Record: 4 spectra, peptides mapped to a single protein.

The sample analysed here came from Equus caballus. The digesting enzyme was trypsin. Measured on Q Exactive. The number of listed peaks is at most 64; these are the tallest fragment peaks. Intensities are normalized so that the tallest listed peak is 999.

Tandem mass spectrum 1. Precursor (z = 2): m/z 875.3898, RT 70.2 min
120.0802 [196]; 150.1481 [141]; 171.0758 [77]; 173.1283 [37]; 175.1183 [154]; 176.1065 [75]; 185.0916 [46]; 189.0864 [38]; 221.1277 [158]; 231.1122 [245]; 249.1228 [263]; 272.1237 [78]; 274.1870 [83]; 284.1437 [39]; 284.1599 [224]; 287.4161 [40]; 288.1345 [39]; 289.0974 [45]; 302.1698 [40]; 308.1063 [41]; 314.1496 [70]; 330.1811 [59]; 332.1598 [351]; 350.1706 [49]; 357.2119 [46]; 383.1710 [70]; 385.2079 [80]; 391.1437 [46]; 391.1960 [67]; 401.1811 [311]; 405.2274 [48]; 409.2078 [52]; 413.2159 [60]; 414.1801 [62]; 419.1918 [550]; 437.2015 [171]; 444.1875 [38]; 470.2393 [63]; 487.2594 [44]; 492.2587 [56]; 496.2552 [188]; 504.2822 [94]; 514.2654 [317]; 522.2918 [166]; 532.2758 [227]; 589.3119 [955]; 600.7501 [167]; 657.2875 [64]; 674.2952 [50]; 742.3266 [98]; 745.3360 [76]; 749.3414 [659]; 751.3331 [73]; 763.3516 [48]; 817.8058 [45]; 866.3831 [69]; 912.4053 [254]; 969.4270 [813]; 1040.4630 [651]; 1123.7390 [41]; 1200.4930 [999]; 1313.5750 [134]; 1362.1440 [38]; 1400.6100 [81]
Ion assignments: {"175.1183": "y1+", "274.1870": "y2+", "405.2274": "y3+", "492.2587": "y4+", "589.3119": "y5+", "749.3414": "y6+", "912.4053": "y7+", "969.4270": "y8+", "1040.4630": "y9+", "1200.4930": "y10+", "600.7501": "y10++", "1313.5750": "y11+", "657.2875": "y11++", "1400.6100": "y12+", "751.3331": "y13++", "249.1228": "b2+", "350.1706": "b3+", "437.2015": "b4+", "742.3266": "y13-H2O++", "231.1122": "b2-H2O+", "332.1598": "b3-H2O+", "419.1918": "b4-H2O+", "532.2758": "b5-H2O+", "221.1277": "a2+", "409.2078": "a4+", "866.3831": "parent-H2O++", "171.0758": "internal TS-H2O", "185.0916": "internal PS", "189.0864": "internal TS", "284.1599": "internal TSI-H2O", "289.0974": "internal C[+57.0215]AG", "302.1698": "internal TSI", "120.0802": "immonium F"}
Top candidate: FTTSIC[+57.0215]AGYC[+57.0215]PSMVR
Certainty: almost certain, 99%
Alternatives: none close

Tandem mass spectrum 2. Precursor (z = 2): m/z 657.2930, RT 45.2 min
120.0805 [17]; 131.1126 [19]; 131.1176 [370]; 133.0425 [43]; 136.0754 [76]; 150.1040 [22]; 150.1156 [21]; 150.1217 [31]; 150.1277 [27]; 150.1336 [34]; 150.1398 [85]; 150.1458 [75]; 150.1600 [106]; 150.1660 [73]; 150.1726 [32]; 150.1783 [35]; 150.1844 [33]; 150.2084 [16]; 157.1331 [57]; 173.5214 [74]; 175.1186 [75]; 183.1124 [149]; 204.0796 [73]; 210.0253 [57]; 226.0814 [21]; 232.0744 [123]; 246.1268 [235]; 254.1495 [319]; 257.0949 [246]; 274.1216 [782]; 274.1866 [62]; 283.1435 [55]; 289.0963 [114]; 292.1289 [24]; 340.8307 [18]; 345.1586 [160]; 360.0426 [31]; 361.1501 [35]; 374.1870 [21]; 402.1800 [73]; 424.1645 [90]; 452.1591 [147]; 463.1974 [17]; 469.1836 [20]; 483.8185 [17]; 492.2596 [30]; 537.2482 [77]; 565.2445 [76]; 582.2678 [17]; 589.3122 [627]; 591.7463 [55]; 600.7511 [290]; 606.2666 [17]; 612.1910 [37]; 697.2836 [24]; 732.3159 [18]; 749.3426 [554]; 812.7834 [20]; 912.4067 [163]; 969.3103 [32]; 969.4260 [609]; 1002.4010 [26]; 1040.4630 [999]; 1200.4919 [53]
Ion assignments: {"175.1186": "y1+", "274.1866": "y2+", "492.2596": "y4+", "589.3122": "y5+", "749.3426": "y6+", "912.4067": "y7+", "969.4260": "y8+", "1040.4630": "y9+", "1200.4919": "y10+", "600.7511": "y10++", "274.1216": "b2+", "345.1586": "b3+", "402.1800": "b4+", "565.2445": "b5+", "732.3159": "y6-NH3+", "591.7463": "y10-H2O++", "246.1268": "a2+", "374.1870": "a4+", "537.2482": "a5+", "204.0796": "internal C[+57.0215]A-CO", "232.0744": "internal C[+57.0215]A", "289.0963": "internal C[+57.0215]AG", "292.1289": "internal AGY", "452.1591": "internal C[+57.0215]AGY", "133.0425": "immonium C(cam)", "136.0754": "immonium Y"}
Top candidate: IC[+57.0215]AGYC[+57.0215]PSMVR
Certainty: almost certain, 99%
Alternatives: none close

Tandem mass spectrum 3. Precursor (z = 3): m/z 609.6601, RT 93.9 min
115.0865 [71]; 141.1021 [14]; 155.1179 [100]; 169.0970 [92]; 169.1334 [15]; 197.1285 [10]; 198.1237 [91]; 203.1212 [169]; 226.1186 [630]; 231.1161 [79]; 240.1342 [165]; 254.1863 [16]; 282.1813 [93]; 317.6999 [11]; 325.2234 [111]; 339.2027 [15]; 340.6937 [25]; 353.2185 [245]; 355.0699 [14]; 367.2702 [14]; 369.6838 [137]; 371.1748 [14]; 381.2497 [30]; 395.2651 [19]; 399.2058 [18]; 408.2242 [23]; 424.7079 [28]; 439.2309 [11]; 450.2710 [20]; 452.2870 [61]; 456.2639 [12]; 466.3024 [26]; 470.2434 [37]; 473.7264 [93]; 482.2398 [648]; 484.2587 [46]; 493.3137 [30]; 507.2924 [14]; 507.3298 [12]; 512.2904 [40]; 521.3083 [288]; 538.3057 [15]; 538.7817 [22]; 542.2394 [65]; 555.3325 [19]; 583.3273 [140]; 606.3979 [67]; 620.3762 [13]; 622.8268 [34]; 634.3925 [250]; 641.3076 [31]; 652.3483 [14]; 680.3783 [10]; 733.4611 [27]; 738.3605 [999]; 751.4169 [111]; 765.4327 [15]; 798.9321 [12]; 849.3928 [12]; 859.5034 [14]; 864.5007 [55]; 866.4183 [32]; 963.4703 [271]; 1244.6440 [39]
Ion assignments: {"439.2309": "y3+", "542.2394": "y4+", "641.3076": "y5+", "738.3605": "y6+", "369.6838": "y6++", "866.4183": "y7+", "963.4703": "y8+", "482.2398": "y8++", "538.7817": "y9++", "1244.6440": "y11+", "622.8268": "y11++", "798.9321": "y15++", "231.1161": "b2+", "399.2058": "b4+", "470.2434": "b5+", "583.3273": "b6+", "680.3783": "b7+", "751.4169": "b8+", "864.5007": "b9+", "849.3928": "y7-NH3+", "424.7079": "y7-H2O++", "473.7264": "y8-NH3++", "203.1212": "a2+", "555.3325": "a6+", "141.1021": "internal PA-CO", "169.0970": "internal PA", "169.1334": "internal PV-CO", "197.1285": "internal PV", "198.1237": "internal PQ-CO", "226.1186": "internal PQ", "240.1342": "internal PAA", "282.1813": "internal ALP", "339.2027": "internal IPQ", "353.2185": "internal PAAL", "371.1748": "internal MPAA", "395.2651": "internal LPAI", "450.2710": "internal PAALP", "507.2924": "internal PAIPQ", "521.3083": "internal PAALPA"}
Top candidate: VMPAALPAIPQPVCTYR
Certainty: almost certain, 99%
Alternatives: none close

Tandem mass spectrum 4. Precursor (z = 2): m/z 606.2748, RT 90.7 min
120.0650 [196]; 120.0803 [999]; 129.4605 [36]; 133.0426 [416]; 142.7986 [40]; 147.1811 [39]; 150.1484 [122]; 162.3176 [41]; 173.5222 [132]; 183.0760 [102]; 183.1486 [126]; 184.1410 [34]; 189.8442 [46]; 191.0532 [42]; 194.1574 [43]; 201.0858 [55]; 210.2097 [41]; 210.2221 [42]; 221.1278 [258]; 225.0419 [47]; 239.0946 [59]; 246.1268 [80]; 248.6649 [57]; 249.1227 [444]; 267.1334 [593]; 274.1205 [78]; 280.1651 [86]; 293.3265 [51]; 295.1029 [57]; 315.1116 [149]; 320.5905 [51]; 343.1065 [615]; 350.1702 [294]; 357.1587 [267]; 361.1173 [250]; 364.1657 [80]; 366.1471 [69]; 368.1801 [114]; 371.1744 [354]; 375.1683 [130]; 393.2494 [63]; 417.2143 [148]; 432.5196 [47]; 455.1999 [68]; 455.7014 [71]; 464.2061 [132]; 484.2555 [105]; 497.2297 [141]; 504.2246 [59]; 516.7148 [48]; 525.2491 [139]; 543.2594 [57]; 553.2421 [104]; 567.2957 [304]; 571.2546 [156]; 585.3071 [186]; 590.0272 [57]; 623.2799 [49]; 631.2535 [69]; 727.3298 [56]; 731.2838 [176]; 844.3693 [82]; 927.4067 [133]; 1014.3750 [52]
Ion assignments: {"120.0650": "y1+", "267.1334": "y2+", "368.1801": "y3+", "201.0858": "b2+", "361.1173": "b3+", "571.2546": "b5+", "731.2838": "b6+", "844.3693": "b7+", "249.1227": "y2-H2O+", "350.1702": "y3-H2O+", "623.2799": "y5-H2O+", "183.0760": "b2-H2O+", "343.1065": "b3-H2O+", "553.2421": "b5-H2O+", "927.4067": "b8-H2O+", "543.2594": "a5+", "246.1268": "internal IC[+57.0215]-CO", "274.1205": "internal IC[+57.0215]", "357.1587": "internal C[+57.0215]IT-H2O", "371.1744": "internal C[+57.0215]PI", "375.1683": "internal C[+57.0215]IT", "484.2555": "internal PIC[+57.0215]I", "585.3071": "internal PIC[+57.0215]IT", "120.0803": "immonium F", "133.0426": "immonium C(cam)"}
Top candidate: EAC[+57.0215]PIC[+57.0215]ITFT
Certainty: almost certain, 99%
Alternatives: none close

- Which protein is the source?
  Lutropin/choriogonadotropin subunit beta (LHB, P08751).

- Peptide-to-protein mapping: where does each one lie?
  EACPICITFT (41-50), FTTSICAGYCPSMVR (49-63), ICAGYCPSMVR (53-63), VMPAALPAIPQPVCTYR (64-80).

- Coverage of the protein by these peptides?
  The peptides include 40 of the 169 residues of the protein (24%).